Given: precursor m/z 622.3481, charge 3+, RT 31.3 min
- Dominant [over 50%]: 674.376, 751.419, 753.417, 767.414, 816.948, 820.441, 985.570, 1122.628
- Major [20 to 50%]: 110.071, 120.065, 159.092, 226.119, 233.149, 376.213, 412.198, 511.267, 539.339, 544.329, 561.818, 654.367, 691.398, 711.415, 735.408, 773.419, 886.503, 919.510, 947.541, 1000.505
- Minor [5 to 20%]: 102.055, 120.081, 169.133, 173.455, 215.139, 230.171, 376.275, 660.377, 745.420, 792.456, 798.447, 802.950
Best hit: [TMT6plex]-AVC[Carbamidomethyl]GGVLVHPQWVLT
Confidence: almost certain
Modifications: a TMT 6/10/11-plex tag on the N-terminus and carbamidomethylation on C3; Molecular formula: C83[13C]4H138N21[15N]O21S; Monoisotopic mass: 1864.0232 Da; Bonds covered: 8 of 14; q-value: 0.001; Protein's organism: Homo sapiens; Peptide ends: one end was not made by the enzyme; Order not fixed by the main ion series: A1-V6, P10-Q11
Ion assignments: 102.055 y1-H2O | 110.071 Imm-H | 120.065 y1 | 159.092 Imm-W | 215.139 y2-H2O | 226.119 internal PQ | 230.171 cleaved tag | 233.149 y2 | 412.198 internal PQW | 511.267 internal PQWV | 561.818 b9²⁺ | 674.376 b11²⁺ | 745.420 a6 | 767.414 b12²⁺ | 773.419 b6 | 816.948 b13²⁺ | 886.503 b7 | 985.570 b8 | 1122.628 b9

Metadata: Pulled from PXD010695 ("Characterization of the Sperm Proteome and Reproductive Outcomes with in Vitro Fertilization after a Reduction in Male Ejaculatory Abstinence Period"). Source species: Homo sapiens. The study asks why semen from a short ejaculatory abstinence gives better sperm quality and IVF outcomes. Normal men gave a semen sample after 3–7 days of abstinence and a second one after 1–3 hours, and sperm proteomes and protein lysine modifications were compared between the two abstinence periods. Sample conditions: material: sperm from semen; clinical group: normal. The protease here was trypsin. These are HCD spectra acquired on Orbitrap Fusion.